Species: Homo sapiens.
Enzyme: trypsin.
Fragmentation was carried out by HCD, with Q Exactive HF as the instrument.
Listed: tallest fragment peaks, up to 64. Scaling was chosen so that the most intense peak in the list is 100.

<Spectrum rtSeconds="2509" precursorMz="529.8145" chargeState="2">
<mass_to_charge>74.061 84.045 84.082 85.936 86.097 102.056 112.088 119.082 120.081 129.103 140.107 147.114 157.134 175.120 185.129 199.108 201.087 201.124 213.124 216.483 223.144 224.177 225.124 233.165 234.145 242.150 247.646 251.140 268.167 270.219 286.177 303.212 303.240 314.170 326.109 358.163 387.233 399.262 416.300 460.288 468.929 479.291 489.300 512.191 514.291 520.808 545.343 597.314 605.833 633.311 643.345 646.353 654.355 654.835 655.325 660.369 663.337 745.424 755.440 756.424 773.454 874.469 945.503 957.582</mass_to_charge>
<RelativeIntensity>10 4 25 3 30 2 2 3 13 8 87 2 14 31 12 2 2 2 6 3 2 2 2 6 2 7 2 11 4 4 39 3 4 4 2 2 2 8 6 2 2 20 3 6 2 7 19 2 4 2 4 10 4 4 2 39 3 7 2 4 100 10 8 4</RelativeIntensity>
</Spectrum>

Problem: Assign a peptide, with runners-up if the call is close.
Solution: {"TK(prop)LDELKR": "90%"}

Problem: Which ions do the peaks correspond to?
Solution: 74.061 -> a1 | 84.045 -> imm E-H2O | 84.082 -> imm K-NH3 | 86.097 -> imm L/I | 102.056 -> imm E | 112.088 -> imm R-NH3 | 175.120 -> y1 | 268.167 -> b2-H2O | 286.177 -> b2 | 303.212 -> y2 | 358.163 -> int(LDE) | 387.233 -> y6 2+ | 399.262 -> b3 | 416.300 -> y3 | 479.291 -> y7 2+ | 514.291 -> b4 | 520.808 -> p-H2O 2+ | 545.343 -> y4 | 643.345 -> y5-NH3 | 660.369 -> y5 | 755.440 -> y6-H2O | 756.424 -> b6 | 773.454 -> y6 | 957.582 -> y7